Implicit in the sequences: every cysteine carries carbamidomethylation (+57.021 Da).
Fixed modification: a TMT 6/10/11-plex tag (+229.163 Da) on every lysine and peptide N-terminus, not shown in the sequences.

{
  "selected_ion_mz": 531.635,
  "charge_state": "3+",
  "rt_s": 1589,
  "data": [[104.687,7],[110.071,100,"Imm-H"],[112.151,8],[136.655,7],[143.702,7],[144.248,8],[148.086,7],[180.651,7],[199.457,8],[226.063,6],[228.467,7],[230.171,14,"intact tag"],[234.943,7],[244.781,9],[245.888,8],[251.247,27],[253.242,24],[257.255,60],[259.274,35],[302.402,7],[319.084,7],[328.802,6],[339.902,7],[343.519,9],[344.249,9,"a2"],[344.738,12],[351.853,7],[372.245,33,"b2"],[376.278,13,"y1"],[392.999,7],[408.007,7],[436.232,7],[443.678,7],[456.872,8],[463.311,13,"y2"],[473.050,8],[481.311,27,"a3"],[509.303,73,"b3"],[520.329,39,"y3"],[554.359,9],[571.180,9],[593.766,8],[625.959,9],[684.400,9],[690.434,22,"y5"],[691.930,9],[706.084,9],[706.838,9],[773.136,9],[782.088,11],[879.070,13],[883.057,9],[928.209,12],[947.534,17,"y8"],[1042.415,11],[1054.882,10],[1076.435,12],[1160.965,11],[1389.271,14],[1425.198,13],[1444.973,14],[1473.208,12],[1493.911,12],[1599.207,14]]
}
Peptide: AAHHGEAGLGSK (confident, 99%)
Modifications: only the fixed ones; Molecular formula: C63[13C]8H115N19[15N]2O20; Matched intensity: 38%; Bond coverage: 7 of 11; Protein: NAD(P)H oxidase (H2O2-forming) (MGAL_10B090349, A0A8B6GX76); Measured neutral mass: 1591.883 Da; Stretches of unproven order: A1-A2, G5-A7, G8-L9

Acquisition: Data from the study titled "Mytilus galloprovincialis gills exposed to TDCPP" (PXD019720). Organism: Mytilus galloprovincialis. Sample details: run type: fraction series; material: gills; mixed conditions: control, solvent control (acetone) and TDCPP 10 µg/L at 7 and 28 days; extract: high pH reversed-phase peptide fraction; fraction: fraction 6. The protease used was trypsin. The peptides were measured on LTQ Orbitrap Elite.